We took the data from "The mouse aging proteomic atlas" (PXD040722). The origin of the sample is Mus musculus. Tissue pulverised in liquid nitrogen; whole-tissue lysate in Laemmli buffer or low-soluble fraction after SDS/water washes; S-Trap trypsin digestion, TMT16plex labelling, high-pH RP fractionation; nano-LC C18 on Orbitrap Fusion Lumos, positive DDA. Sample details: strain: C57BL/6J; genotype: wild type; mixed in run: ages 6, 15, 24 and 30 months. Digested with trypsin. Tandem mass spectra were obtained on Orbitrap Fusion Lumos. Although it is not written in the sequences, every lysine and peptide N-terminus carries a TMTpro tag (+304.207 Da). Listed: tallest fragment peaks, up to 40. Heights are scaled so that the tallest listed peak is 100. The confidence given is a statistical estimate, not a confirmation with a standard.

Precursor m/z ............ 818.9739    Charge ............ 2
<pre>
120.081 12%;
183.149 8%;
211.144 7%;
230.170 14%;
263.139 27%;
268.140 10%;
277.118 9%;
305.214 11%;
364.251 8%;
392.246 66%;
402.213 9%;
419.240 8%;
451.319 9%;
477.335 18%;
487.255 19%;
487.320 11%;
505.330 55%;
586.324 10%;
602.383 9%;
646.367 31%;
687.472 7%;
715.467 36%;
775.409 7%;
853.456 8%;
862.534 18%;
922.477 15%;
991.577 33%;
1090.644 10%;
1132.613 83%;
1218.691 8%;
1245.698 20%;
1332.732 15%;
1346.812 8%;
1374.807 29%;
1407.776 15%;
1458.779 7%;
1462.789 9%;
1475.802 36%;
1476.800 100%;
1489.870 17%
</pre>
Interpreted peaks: 263.139 y2 +PF, 419.240 y3 +R, 646.367 y5 +VQ, 775.409 y6 +E, 922.477 y7 +F, 1132.613 y9 +PI, 1245.698 y10 +L, 392.246 b1 +S, 505.330 b2 +L, 602.383 b3 +P, 715.467 b4 +I, 862.534 b5 +F, 991.577 b6 +E, 1090.644 b7 +V, 1374.807 b9 +QR, 402.213 y3-NH3, 487.320 b2-H2O, 364.251 a1, 477.335 a2, 687.472 a4, 1346.812 a9, 183.149 int. LP-CO, 211.144 int. LP, 277.118 int. FE, 487.255 int. PIFE, 586.324 int. PIFEV, 120.081 imm F, 305.214 cleaved tag
Call: SLPIFEVQRPF - confident, 99%
Modified residues: only the fixed ones
Theoretical neutral mass: 1635.9309 Da
Intensity explained: 70%
Bonds covered: 9 of 10
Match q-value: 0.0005
Protein's organism: Mus musculus
Neutral mass: 1635.933 Da
Cleavage: one end was not made by the enzyme
Order not shown by the fragments: P10-F11